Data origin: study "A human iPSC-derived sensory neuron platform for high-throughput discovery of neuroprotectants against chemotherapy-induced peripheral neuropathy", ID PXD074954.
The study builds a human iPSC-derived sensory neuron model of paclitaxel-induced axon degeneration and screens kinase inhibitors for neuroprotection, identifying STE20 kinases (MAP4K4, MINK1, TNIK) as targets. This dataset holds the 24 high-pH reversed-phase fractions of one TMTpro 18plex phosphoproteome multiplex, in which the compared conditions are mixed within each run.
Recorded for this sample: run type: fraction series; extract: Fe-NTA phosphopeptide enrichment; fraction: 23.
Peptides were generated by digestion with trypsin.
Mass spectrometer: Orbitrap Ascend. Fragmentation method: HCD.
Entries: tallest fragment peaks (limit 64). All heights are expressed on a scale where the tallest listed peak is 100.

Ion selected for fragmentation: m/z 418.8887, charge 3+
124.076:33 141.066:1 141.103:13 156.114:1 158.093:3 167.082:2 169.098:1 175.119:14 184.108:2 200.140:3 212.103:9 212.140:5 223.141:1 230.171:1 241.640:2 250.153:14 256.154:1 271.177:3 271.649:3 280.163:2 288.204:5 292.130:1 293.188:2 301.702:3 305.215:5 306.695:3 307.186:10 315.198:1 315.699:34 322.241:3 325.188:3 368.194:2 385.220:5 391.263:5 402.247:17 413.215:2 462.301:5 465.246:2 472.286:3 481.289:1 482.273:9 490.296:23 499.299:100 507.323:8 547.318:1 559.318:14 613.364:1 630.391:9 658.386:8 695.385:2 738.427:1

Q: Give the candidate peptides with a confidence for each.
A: (tmtpro)-NAS(ph)VPNLR (high, 99%)

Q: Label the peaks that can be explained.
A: y1-NH3 = 158.093, y1 = 175.119, internal PN-CO = 184.108, internal PN = 212.103, y4-NH3^2 = 241.640, y4^2 = 250.153, y2-NH3 = 271.177, y2 = 288.204, intact tag = 305.215, internal PNL = 325.188, y3-NH3 = 385.220, a1 = 391.263, y3 = 402.247, parent-NH3^3 = 413.215, a2 = 462.301, b2-H2O = 472.286, y4-H2O = 481.289, y4-NH3 = 482.273, b2 = 490.296, y4 = 499.299, b3-H3PO4 = 559.318, b4-H3PO4 = 658.386, y7-H3PO4 = 738.427